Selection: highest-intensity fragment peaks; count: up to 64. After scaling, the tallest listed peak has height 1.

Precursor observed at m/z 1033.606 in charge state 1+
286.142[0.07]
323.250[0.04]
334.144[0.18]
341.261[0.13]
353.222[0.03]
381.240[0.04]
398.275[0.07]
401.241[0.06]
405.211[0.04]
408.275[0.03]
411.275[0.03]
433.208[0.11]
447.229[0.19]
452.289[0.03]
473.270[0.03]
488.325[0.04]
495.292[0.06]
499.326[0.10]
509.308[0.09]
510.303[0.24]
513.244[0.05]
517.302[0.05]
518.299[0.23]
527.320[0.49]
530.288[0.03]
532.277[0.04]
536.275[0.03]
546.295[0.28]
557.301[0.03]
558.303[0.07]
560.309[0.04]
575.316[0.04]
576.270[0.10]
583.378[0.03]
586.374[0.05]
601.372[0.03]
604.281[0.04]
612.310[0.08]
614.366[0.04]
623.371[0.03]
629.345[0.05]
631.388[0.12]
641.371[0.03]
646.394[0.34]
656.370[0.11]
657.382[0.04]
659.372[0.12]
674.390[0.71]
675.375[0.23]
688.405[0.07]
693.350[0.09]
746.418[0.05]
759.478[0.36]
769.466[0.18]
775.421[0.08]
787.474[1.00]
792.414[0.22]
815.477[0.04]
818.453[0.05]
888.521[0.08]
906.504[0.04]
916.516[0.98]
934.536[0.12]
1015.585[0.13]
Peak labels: 693.350 y6; 792.414 y7 +V; 341.261 b3 +KLV; 398.275 b4 +G; 527.320 b5 +E; 674.390 b6 +F; 787.474 b7 +L; 916.516 b8 +E; 509.308 b5-18; 656.370 b6-18; 769.466 b7-18; 499.326 a5; 646.394 a6; 759.478 a7; 888.521 a8; 1015.585 prec-18; 286.142 int(VGE); 334.144 int(GEF); 433.208 int(VGEF); 447.229 int(GEFL); 657.382 b6-18 iso1
Top candidate: KLVGEFLEV (confident, 99%)
Modified residues: none
Calculated mass: 1032.5855 Da
Backbone bonds with an ion: 7 of 8
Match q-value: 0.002
Protein: Lysine--tRNA ligase (KARS1, Q15046)
Residues: 446-454
Taxon: Homo sapiens
Precursor neutral mass: 1032.599 Da

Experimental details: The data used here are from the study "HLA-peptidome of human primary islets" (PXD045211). The sample material stems from Homo sapiens. Which protease was used? None; the peptides were measured undigested. The instrument used was timsTOF SCP.